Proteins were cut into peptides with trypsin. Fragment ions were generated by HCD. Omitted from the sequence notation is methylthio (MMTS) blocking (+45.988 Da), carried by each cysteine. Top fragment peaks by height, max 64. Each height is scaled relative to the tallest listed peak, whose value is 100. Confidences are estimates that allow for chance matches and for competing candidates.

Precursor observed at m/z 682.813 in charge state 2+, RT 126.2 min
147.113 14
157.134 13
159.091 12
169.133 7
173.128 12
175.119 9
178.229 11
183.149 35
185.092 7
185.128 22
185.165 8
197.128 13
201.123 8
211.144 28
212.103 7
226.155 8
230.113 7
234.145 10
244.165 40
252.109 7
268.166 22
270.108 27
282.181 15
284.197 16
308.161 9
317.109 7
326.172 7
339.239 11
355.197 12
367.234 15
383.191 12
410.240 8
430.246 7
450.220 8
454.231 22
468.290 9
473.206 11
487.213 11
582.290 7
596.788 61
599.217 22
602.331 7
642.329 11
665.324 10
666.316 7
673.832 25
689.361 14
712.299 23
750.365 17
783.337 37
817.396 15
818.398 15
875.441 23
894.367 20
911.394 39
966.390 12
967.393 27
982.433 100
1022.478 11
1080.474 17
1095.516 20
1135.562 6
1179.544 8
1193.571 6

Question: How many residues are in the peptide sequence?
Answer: Length: 13 residues.

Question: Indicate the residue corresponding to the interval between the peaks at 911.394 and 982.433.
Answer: The two peaks differ by 71.039; this matches alanine (A), residue mass 71.037.

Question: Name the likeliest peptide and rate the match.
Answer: GDPLAQALCSESK [0.99]

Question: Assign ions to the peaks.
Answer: 982.433 y9, 596.788 y11++, 911.394 y8, 783.337 y7, 270.108 b3, 712.299 y6, 454.231 b5, 599.217 y5, 894.367 y8-NH3, 1095.516 y10, 282.181 int. PLA, 147.113 y1, 383.191 b4, 355.197 a4, 234.145 y2, 450.220 y4, 410.240 int. PLAQ, 582.290 b6, 326.172 int. DPL

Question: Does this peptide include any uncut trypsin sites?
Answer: The peptide contains none.

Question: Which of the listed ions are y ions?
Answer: y1, y2, y4, y5, y6, y7, y8, y9, y10 and y11.

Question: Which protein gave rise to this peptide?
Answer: Kinesin-like protein KIF18B (Kif18b, Q6PFD6), residues 567 to 579.

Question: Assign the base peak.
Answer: At m/z 982.433: y9, corresponding to the last 9 residues (AQALCSESK), charge 1+.